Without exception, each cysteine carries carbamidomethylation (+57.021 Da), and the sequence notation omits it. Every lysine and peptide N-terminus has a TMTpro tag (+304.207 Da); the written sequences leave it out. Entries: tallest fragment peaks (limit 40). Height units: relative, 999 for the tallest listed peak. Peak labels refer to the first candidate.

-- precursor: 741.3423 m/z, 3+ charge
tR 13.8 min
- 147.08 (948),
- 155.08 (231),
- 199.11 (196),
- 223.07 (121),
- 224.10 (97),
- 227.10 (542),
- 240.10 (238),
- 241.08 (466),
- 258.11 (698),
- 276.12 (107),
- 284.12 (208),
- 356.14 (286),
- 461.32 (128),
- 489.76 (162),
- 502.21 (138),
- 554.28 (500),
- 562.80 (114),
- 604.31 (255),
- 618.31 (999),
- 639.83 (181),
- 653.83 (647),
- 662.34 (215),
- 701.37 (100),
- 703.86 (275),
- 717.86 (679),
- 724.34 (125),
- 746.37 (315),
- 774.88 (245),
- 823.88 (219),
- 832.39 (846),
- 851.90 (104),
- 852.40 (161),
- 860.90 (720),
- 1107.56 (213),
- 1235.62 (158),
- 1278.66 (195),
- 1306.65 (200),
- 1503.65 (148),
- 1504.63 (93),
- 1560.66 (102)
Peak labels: [(147.08, "y1 +Q"), (276.12, "y2 +E"), (502.21, "y4 +PE"), (1504.63, "y14"), (461.32, "b1 +R"), (489.76, "b5++"), (1107.56, "b6 +E"), (554.28, "b6++"), (1235.62, "b7 +Q"), (618.31, "b7++"), (1306.65, "b8 +A"), (653.83, "b8++"), (717.86, "b9++ +Q"), (746.37, "b10++ +G"), (774.88, "b11++ +G"), (832.39, "b12++ +D"), (860.90, "b13++ +G"), (258.11, "y2-H2O"), (701.37, "b3-NH3"), (823.88, "b12-NH3++"), (851.90, "b13-H2O++"), (852.40, "b13-NH3++"), (1278.66, "a8"), (155.08, "internal-GP"), (199.11, "internal-PE-CO"), (227.10, "internal-PE"), (284.12, "internal-GPE"), (356.14, "internal-PEE")]
Best candidate: RPCPYEQAQGGDGPEEQ
Match probability: 0.99
Modified residues: only the fixed ones; Calculated monoisotopic mass: 2221.0031 Da; Precursor error: +0.9 ppm; Matched intensity: 81%; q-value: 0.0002; Precursor neutral mass: 2221.005 Da

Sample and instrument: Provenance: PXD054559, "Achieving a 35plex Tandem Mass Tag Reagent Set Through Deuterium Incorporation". Sample species: Homo sapiens. The sample: material: cells. Digest: trypsin. Precursors were fragmented using HCD.